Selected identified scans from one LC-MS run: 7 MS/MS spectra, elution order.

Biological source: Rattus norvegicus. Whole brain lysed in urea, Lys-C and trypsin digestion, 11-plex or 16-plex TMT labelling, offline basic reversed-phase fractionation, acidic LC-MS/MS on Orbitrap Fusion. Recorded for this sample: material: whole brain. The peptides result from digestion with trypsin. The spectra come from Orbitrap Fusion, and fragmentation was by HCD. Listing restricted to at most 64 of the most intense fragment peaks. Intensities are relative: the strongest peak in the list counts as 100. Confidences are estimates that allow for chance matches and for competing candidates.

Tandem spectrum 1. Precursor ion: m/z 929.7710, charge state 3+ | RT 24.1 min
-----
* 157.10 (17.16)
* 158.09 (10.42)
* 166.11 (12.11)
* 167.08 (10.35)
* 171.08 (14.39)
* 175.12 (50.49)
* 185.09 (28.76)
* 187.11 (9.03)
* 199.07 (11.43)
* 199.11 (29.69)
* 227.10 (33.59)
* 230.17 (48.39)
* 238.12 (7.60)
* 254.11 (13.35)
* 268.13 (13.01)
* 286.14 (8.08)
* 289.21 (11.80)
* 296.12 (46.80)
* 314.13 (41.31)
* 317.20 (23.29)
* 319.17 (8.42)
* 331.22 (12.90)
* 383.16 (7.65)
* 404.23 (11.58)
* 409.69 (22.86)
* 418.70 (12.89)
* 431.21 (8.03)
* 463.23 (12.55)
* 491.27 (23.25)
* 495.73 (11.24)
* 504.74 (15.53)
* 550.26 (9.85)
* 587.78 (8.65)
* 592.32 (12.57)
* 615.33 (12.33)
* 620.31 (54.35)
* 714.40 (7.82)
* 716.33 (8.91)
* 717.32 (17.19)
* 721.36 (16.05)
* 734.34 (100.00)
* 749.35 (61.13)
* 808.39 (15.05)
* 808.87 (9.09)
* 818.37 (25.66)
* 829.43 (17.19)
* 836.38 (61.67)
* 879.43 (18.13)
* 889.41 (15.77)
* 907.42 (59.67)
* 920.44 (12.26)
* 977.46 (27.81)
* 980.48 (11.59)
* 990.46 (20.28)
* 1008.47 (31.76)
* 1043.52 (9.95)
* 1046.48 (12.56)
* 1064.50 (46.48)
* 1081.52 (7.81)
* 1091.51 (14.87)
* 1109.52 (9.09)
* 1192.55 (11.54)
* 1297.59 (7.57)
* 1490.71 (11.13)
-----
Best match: [+229.1629]-SSSEESATTTSPESISGSVPSSGSSGR (0.99)
Identified fragments:
157.10 internal SP-CO
158.09 y1-NH3
167.08 internal SP-H2O
175.12 y1
185.09 internal SP
187.11 internal SV
199.11 internal PE-CO
227.10 internal PE
230.17 intact tag
268.13 internal TSP-H2O
286.14 internal TSP
289.21 a1
296.12 internal SPE-H2O
314.13 internal SPE
317.20 b1
319.17 y3
404.23 b2
463.23 y5
491.27 b3
550.26 y6
592.32 a4
620.31 b4
716.33 y8-H2O
717.32 y8-NH3
721.36 a5
734.34 y8
749.35 b5
808.39 a6
818.37 b6-H2O
836.38 b6
879.43 a7
889.41 b7-H2O
907.42 b7
920.44 y10
977.46 y11
980.48 a8
990.46 b8-H2O
1008.47 b8
1046.48 y12-H2O
1064.50 y12
1081.52 a9
1091.51 b9-H2O
1109.52 b9
1297.59 b11
1490.71 y16

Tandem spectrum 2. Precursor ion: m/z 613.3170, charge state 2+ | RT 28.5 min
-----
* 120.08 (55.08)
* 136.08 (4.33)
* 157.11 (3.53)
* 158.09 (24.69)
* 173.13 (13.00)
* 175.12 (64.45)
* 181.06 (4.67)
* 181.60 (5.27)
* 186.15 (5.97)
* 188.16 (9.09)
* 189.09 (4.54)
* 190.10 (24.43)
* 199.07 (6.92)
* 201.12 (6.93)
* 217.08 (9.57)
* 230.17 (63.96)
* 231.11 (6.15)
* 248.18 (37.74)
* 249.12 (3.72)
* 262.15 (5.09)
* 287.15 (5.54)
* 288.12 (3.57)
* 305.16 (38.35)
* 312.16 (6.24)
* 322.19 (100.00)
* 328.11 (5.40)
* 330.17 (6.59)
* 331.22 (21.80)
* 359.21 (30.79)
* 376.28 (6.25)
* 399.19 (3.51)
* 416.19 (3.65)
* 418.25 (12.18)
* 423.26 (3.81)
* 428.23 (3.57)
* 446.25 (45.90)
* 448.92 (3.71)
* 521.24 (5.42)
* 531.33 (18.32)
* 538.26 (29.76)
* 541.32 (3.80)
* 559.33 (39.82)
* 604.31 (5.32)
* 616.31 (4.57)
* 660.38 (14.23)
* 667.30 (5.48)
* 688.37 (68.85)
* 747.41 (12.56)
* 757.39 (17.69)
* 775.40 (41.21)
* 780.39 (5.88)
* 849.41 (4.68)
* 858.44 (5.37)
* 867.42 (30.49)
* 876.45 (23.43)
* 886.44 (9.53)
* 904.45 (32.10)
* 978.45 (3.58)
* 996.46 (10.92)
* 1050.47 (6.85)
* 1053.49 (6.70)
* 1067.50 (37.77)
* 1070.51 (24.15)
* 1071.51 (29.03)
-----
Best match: [+229.1629]-ESLESEFR (0.99)
Identified fragments:
120.08 imm. F
157.11 y1-H2O
158.09 y1-NH3
173.13 internal SL-CO
175.12 y1
189.09 internal ES-CO
199.07 internal ES-H2O
201.12 internal SL
217.08 internal ES
230.17 intact tag
305.16 y2-NH3
312.16 internal SLE-H2O
322.19 y2
330.17 internal SLE
331.22 a1
359.21 b1
418.25 a2
428.23 b2-H2O
446.25 b2
521.24 y4-NH3
531.33 a3
538.26 y4
541.32 b3-H2O
559.33 b3
604.31 p-H2O++
660.38 a4
667.30 y5
688.37 b4
747.41 a5
757.39 b5-H2O
775.40 b5
780.39 y6
849.41 y7-H2O
867.42 y7
876.45 a6
886.44 b6-H2O
904.45 b6

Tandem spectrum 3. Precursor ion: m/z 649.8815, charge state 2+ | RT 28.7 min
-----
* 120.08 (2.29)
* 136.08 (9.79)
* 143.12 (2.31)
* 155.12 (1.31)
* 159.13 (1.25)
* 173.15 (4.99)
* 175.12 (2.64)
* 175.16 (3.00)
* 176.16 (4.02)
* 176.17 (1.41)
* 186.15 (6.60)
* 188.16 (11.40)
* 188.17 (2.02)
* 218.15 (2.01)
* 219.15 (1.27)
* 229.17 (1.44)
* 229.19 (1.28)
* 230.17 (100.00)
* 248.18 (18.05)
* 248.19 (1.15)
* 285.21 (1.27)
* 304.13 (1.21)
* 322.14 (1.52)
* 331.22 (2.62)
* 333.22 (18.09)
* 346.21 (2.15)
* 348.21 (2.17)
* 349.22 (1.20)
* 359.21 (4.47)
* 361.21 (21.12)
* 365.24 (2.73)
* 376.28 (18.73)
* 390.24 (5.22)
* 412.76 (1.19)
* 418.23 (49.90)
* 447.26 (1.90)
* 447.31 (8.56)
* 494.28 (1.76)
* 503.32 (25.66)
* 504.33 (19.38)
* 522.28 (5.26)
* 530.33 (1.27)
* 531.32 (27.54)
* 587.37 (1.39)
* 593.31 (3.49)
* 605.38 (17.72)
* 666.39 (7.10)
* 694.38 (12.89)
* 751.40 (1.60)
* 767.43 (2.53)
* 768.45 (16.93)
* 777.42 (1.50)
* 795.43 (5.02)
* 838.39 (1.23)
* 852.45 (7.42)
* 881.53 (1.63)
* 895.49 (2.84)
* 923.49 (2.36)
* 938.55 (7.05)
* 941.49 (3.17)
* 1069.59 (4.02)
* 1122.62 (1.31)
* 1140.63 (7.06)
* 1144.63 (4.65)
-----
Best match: [+229.1629]-MGIYTGAK[+229.1629] (0.99)
Identified fragments:
136.08 imm. Y
230.17 intact tag
304.13 internal YTG-H2O
322.14 internal YTG
333.22 a1
361.21 b1
376.28 y1
390.24 a2
418.23 b2
447.31 y2
503.32 a3
504.33 y3
531.32 b3
587.37 y4-H2O
605.38 y4
666.39 a4
694.38 b4
767.43 a5
768.45 y5
777.42 b5-H2O
795.43 b5
852.45 b6
881.53 y6
895.49 a7
923.49 b7
938.55 y7

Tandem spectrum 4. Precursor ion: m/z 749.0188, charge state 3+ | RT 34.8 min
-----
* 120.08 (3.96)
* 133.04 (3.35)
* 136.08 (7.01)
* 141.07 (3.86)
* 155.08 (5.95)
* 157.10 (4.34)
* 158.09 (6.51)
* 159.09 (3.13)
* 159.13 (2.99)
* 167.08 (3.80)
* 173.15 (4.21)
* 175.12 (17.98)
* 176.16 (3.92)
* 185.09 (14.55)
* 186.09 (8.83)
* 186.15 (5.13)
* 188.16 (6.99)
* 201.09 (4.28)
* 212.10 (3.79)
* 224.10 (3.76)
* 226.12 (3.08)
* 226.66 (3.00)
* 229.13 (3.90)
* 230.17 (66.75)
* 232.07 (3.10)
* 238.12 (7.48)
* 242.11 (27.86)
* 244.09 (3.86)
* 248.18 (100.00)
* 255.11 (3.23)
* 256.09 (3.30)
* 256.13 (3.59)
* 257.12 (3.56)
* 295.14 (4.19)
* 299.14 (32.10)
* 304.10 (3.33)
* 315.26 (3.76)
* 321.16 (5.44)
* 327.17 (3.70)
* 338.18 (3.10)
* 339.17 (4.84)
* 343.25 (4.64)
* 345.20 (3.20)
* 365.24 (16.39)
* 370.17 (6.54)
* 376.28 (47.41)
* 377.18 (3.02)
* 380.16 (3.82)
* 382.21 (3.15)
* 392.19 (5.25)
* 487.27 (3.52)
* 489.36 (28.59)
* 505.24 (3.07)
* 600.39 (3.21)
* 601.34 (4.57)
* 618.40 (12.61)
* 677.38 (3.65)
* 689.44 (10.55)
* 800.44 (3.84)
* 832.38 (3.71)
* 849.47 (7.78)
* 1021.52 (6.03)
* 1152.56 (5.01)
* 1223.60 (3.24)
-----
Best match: [+42.0106]-AAGGAEGGPGPSAAMGDC[+57.0215]AEIK[+229.1629] (0.99)
Identified fragments:
133.04 imm. C(cam)
157.10 a2
167.08 b2-H2O
185.09 b2
186.09 internal AGG
212.10 internal GGP
224.10 b3-H2O
230.17 intact tag
238.12 internal PSA-H2O
242.11 b3
244.09 internal EGG
256.13 internal PSA
257.12 internal AGGA
299.14 b4
304.10 internal MGD
327.17 internal PSAA
339.17 internal PGPS
370.17 b5
376.28 y1
489.36 y2
600.39 y3-H2O
618.40 y3
689.44 y4
849.47 y5
1021.52 y7
1152.56 y8
1223.60 y9

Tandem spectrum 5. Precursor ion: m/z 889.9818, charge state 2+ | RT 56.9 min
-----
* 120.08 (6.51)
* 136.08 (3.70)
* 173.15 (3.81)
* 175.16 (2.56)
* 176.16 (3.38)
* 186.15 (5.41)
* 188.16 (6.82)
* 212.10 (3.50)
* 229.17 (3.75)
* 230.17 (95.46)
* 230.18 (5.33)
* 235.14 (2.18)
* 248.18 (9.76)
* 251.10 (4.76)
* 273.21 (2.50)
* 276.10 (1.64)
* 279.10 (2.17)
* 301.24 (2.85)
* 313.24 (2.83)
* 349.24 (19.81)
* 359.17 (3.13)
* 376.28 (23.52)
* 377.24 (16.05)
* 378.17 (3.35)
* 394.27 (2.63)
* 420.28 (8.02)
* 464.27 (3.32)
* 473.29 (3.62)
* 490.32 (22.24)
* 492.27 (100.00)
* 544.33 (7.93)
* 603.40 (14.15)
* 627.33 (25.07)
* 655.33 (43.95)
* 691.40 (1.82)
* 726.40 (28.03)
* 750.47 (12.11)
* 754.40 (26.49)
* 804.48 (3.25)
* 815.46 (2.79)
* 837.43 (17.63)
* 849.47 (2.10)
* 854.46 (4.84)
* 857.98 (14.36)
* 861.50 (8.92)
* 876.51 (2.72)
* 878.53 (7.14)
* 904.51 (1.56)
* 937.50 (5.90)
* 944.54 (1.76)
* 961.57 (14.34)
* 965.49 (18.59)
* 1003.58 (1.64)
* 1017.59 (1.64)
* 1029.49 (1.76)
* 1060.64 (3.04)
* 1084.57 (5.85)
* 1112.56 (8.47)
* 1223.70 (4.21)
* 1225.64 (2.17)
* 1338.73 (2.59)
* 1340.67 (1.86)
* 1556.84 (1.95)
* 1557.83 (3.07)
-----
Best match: [+229.1629]-FDYVM[+15.9949]QFLNK[+229.1629] (0.99)
Identified fragments:
120.08 imm. F
136.08 imm. Y
230.17 intact tag
251.10 internal DY-CO
276.10 internal M[+15.9949]Q
279.10 internal DY
349.24 a1
376.28 y1
377.24 b1
378.17 internal DYV
464.27 a2
473.29 y2-NH3
490.32 y2
492.27 b2
603.40 y3
627.33 a3
655.33 b3
726.40 a4
750.47 y4
754.40 b4
837.43 b5-CH4SO
857.98 p-CH4SO++
861.50 y5-NH3
878.53 y5
961.57 y6-CH4SO
965.49 b6-CH4SO
1029.49 b6
1060.64 y7-CH4SO
1112.56 b7-CH4SO
1223.70 y8-CH4SO
1225.64 b8-CH4SO
1338.73 y9-CH4SO

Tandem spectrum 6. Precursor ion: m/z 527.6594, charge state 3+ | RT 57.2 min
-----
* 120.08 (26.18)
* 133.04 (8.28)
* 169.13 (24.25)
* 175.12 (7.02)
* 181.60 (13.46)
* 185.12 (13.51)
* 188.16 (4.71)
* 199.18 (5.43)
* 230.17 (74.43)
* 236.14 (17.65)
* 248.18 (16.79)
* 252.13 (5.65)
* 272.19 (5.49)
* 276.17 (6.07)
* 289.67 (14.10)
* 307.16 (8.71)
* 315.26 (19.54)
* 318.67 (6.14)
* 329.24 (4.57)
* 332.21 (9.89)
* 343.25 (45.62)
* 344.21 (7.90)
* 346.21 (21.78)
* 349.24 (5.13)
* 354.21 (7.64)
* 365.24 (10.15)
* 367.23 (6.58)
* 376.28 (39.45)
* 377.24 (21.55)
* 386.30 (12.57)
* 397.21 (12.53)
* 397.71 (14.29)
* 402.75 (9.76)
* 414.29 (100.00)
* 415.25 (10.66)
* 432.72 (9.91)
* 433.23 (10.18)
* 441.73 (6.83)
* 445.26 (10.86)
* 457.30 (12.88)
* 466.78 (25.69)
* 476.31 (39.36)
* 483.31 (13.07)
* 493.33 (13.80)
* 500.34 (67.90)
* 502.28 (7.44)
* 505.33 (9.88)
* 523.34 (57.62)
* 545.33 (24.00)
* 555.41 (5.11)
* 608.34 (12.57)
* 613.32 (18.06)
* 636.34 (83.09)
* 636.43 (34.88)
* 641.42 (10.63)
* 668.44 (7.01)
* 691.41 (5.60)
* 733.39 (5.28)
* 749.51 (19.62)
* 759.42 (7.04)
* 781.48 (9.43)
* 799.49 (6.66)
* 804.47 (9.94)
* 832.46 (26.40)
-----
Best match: [+229.1629]-FVC[+57.0215]PVILFK[+229.1629] (0.99)
Identified fragments:
120.08 imm. F
133.04 imm. C(cam)
230.17 intact tag
349.24 a1
376.28 y1
377.24 b1
476.31 b2
505.33 y2-H2O
523.34 y2
608.34 a3
636.34 b3
636.43 y3
733.39 b4
749.51 y4
804.47 a5
832.46 b5

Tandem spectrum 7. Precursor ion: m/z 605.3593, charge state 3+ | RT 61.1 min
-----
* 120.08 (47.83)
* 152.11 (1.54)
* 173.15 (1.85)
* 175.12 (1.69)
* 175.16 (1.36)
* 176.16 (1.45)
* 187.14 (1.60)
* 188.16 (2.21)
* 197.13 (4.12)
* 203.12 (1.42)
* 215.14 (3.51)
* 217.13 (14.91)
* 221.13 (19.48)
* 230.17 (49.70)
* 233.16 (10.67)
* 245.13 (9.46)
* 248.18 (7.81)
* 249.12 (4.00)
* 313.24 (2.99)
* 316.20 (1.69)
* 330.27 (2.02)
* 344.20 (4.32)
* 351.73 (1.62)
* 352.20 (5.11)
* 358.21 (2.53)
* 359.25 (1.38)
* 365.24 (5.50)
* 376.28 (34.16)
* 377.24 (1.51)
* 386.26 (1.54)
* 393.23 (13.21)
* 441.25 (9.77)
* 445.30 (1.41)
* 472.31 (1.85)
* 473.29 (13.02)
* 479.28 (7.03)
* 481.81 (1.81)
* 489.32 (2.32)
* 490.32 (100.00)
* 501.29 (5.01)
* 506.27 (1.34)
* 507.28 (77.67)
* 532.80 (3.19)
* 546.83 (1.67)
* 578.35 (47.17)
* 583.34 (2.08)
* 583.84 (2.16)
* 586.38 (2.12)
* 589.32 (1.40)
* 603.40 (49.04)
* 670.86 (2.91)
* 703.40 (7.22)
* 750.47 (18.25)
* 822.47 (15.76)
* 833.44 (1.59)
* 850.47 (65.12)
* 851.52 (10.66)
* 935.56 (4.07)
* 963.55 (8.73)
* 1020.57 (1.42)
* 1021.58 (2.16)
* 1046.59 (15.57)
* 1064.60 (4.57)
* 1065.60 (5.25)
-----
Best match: [+229.1629]-YNVPFLTFINK[+229.1629] (0.99)
Identified fragments:
120.08 imm. F
187.14 internal LT-CO
197.13 internal VP
215.14 internal LT
217.13 internal PF-CO
221.13 internal TF-CO
230.17 intact tag
245.13 internal PF
249.12 internal TF
344.20 internal VPF
358.21 internal PFL
359.25 y1-NH3
365.24 a1
376.28 y1
393.23 b1
472.31 y2-H2O
473.29 y2-NH3
479.28 a2
490.32 y2
507.28 b2
578.35 a3
586.38 y3-NH3
589.32 b3-NH3
603.40 y3
703.40 b4
750.47 y4
822.47 a5
833.44 b5-NH3
850.47 b5
851.52 y5
935.56 a6
963.55 b6
1046.59 b7-H2O
1064.60 b7
1065.60 b7 M+1